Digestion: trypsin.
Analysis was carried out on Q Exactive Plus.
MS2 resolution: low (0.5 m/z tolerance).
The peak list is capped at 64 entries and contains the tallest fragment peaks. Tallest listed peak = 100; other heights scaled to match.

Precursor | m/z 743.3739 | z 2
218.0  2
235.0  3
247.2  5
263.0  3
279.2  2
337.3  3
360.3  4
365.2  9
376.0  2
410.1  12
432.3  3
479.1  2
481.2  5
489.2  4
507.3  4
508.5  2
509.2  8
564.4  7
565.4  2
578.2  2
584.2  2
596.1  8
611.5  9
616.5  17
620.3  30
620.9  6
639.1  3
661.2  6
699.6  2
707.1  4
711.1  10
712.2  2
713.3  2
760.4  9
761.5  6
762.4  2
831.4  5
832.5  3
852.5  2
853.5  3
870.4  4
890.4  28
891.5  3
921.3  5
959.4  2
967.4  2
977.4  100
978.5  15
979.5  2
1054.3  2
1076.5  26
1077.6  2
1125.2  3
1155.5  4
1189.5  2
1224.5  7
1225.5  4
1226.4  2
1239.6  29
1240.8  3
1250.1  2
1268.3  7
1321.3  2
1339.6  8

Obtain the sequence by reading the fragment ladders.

Taking the precursor at m/z 743.3739 with its charge of 2+, we get a neutral mass of 1484.733 Da.

y series from the C-terminal end, starting value H2O + H+ (19.018):
y2 218.0: +199.0 = a gap that fits A + K/Q (order open)
y4 432.3: +214.3 = a gap that fits D + V, or L/I + T (order open)
y6 616.5: +184.2 = a gap that fits A + L/I, or P + S (order open)
y8 890.4: +273.9 = a gap that fits C(+57.02) + N, or H + H (order open)
y9 977.4: +87.0 = S
y10 1076.5: +99.1 = V
y11 1239.6: +163.1 = Y
Going from the last y ion to the whole peptide (MH+): 246.1 = a gap that fits D + M, or F + V, or M(+15.99) + V (order open)

Beginning at a proton (1.007), read the b ions from the N-terminus:
b2 247.2: +246.2 = a gap that fits D + M, or F + V, or M(+15.99) + V (order open)
b3 410.1: +162.9 = Y
b4 509.2: +99.1 = V
b5 596.1: +86.9 = S
b7 870.4: +274.3 = a gap that fits C(+57.02) + N, or H + H (order open)
b8 967.4: +97.0 = P
b9 1054.3: +86.9 = S
b10 1155.5: +101.2 = T
b11 1268.3: +112.8 = L/I
b12 1339.6: +71.3 = A
What remains between the final b ion and the whole peptide (MH+, less water)? 128.1 = K/Q

From these steps alone: [gap 246.2]YVS[gap 274.3]PSTLA(K/Q). Any L could be I.

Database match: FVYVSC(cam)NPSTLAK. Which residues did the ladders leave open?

246.2 Da is FV, whose residues add up to 246.137.
274.3 Da is C(cam)N, whose residues add up to 274.074.
Its calculated mass is 1484.733 Da, and the precursor gives 1484.733.

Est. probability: 99%
Peaks accounted for:
218.0 → y2 +AK
432.3 → y4 +TL
616.5 → y6 +PS
890.4 → y8 +C(cam)N
977.4 → y9 +S
489.2 → y9^2
1076.5 → y10 +V
1239.6 → y11 +Y
620.3 → y11^2
247.2 → b2 +FV
410.1 → b3 +Y
509.2 → b4 +V
596.1 → b5 +S
870.4 → b7 +C(cam)N
967.4 → b8 +P
1054.3 → b9 +S
1155.5 → b10 +T
1268.3 → b11 +L
1339.6 → b12 +A
713.3 → y7-17
959.4 → y9-18
611.5 → y11-18^2
578.2 → b5-18
481.2 → a4
891.5 → y8 M+1
978.5 → y9 M+1
1077.6 → y10 M+1